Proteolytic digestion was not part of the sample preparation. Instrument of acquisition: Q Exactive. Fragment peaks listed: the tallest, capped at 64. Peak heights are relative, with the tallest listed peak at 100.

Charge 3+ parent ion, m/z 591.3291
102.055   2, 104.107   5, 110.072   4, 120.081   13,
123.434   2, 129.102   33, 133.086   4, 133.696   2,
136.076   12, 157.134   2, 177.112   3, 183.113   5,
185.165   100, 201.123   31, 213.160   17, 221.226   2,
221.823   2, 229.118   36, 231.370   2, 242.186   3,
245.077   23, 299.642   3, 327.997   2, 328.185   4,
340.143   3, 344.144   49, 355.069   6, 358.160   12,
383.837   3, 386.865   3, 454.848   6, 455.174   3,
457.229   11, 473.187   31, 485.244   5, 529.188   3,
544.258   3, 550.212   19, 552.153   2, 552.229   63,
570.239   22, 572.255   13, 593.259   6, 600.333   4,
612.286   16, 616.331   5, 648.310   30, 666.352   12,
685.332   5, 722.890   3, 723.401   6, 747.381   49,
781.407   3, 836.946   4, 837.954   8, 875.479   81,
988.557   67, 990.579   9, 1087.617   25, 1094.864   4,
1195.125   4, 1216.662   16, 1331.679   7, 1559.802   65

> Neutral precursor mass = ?
The value is 1770.965 Da, the product of (m/z − 1.00728) and 3.

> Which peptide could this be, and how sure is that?
VLDLDEVIKVYRYF
How sure: high

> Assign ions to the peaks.
y3 +RYF	485.244
y4 +Y	648.310
y5 +V	747.381
y6 +K	875.479
y7 +I	988.557
y8 +V	1087.617
y9 +E	1216.662
y10 +D	1331.679
y10^2	666.352
y11^2 +L	722.890
y12 +D	1559.802
y13^2 +L	836.946
b2 +VL	213.160
b3 +D	328.185
b6 +LDE	685.332
y9-NH3^2	600.333
a2	185.165
int. LD-CO	201.123
int. LD	229.118
int. IK	242.186
int. DE	245.077
int. DLD	344.144
int. LDE	358.160
int. LDLD	457.229
int. DLDE	473.187
imm E	102.055
imm F	120.081
imm Y	136.076

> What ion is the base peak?
The peak at m/z 185.165 is a2: the first 2 residues (VL), charge 1+, minus CO.

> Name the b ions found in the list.
b2, b3 and b6.

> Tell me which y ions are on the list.
y3, y4, y5, y6, y7, y8, y9, y10, y11, y12 and y13.

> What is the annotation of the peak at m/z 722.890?
What appears at m/z 722.890 is y11^2, namely the last 11 residues (LDEVIKVYRYF), charge 2+.